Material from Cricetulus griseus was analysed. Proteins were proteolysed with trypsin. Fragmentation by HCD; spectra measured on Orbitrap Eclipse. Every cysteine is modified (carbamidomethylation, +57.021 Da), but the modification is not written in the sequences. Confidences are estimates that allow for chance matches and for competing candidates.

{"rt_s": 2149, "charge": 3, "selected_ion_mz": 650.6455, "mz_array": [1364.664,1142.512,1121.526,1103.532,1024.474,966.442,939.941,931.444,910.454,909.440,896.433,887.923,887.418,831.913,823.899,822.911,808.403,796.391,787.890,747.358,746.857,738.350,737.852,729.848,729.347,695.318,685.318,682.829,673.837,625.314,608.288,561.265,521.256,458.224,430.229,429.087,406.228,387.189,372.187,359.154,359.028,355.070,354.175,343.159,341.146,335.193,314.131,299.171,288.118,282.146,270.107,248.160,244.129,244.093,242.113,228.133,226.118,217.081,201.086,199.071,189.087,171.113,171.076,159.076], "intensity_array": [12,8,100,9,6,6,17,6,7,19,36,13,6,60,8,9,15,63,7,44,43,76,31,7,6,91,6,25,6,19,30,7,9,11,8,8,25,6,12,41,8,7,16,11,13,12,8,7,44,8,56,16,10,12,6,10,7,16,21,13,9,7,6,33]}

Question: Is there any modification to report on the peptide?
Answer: Negative.

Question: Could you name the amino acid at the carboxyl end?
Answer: Lysine, symbol K.

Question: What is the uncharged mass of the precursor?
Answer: Subtract 1.00728 from the m/z and multiply the result by 3: 1948.915 Da.

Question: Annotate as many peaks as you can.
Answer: 1121.53 y11 | 695.32 y7 | 738.35 y14-NH3++ | 796.39 y15++ | 831.91 y16++ | 270.11 b3-H2O | 747.36 y14++ isotope | 288.12 b3 | 746.86 y14++ | 359.15 b4 | 896.43 y17++ | 159.08 b2 | 737.85 y14-H2O++ | 608.29 y6 | 406.23 y4 | 682.83 y13++ | 201.09 internal EA | 625.31 y12++ | 909.44 y9 | 939.94 y18++ | 217.08 internal SE | 248.16 y2 | 808.40 y8 | 341.15 b4-H2O | 199.07 internal SE-H2O | 887.92 y17-NH3++ | 1364.66 y13 | 372.19 internal QDK | 244.09 internal QD | 335.19 y3 | 458.22 b5 | 343.16 internal VQD | 244.13 internal DK | 228.13 internal VQ | 521.26 y5 | 1103.53 y11-H2O | 189.09 internal ST | 822.91 y16-H2O++ | 1142.51 b11 | 430.23 a5 | 314.13 internal PDT | 787.89 y15-NH3++ | 299.17 internal AVQ | 561.27 y11++ | 171.11 internal AV | 387.19 internal SEAV | 931.44 y18-NH3++ | 171.08 internal ST-H2O | 887.42 y17-H2O++ | 1024.47 y10

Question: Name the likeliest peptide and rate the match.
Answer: ASEAVQDKPDTLSSDASTK
Assignment confidence: 0.99